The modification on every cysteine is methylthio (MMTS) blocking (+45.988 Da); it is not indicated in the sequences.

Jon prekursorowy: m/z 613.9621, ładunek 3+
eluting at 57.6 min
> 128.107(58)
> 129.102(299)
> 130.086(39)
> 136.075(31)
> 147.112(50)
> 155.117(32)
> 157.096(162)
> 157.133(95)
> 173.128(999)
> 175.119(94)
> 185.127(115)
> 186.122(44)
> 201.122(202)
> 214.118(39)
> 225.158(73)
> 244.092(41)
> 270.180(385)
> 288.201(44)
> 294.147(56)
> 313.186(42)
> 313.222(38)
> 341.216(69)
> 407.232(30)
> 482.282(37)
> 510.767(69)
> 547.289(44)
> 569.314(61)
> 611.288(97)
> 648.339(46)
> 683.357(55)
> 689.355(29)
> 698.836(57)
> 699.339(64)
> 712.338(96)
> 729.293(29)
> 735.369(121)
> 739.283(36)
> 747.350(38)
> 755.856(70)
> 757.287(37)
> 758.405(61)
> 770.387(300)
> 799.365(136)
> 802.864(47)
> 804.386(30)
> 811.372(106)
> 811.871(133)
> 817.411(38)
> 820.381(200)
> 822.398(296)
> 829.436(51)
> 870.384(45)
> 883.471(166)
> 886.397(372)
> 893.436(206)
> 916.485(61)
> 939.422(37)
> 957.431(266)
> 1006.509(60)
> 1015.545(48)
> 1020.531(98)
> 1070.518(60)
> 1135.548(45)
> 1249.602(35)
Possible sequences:
1. TVENFNDHLSNSGHIR - almost certain, 99%
Chemical formula: C77H118N26O27
Calculated monoisotopic mass: 1838.8660 Da
Bonds covered: 13 of 15
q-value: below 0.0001
Residues the ladder does not order: T1-V2, G13-H14
Labelled peaks:
ion	m/z
a2	173.13
y1	175.12
b2	201.12
int. EN	244.09
y2	288.20
y4	482.28
y9^2	510.77
y5	569.31
y6	683.36
y12^2	698.84
y12^2 M+1	699.34
y13-17^2	747.35
y13^2	755.86
y7	770.39
y14-18^2	811.37
y14-17^2	811.87
y14^2	820.38
y8	883.47
y9	1020.53
y10	1135.55
y11	1249.60

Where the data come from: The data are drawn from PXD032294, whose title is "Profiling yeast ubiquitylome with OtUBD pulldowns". The sample comes from Saccharomyces cerevisiae. The sample: material: whole cell lysate, affinity pulldown eluate; medium: YPD; time: mid-exponential phase. Cleavage enzyme: trypsin. The peptides were measured on Q Exactive.